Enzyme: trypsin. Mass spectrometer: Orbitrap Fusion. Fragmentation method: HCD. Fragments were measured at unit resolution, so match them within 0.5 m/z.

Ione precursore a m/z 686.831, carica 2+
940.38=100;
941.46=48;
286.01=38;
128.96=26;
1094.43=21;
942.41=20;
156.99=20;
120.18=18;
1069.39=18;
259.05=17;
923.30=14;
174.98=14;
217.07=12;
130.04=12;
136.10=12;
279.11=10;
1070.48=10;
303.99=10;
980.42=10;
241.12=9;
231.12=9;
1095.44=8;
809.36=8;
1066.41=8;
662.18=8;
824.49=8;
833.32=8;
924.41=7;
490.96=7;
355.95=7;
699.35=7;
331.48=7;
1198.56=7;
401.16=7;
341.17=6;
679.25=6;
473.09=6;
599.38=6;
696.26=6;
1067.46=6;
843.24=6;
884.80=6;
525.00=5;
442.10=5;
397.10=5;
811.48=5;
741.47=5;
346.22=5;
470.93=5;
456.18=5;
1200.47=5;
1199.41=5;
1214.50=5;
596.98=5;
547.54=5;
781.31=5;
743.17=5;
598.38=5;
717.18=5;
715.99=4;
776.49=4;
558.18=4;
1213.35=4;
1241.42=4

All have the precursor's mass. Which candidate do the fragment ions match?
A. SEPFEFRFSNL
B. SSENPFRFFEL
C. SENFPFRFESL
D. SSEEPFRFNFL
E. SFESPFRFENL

The answer is D.

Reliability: 99%
Identified fragments: 279.11: y2 | 696.26: y5 | 940.38: y7 | 1069.39: y8 | 1198.56: y9 | 174.98: b2 | 303.99: b3 | 833.32: b7 | 980.42: b8 | 1094.43: b9 | 1241.42: b10 | 679.25: y5-NH3 | 156.99: b2-H2O | 286.01: b3-H2O | 1066.41: a9 | 120.18: imm(F) | 941.46: y7 isotope | 1070.48: y8 isotope | 1095.44: b9 isotope | 1199.41: y9 isotope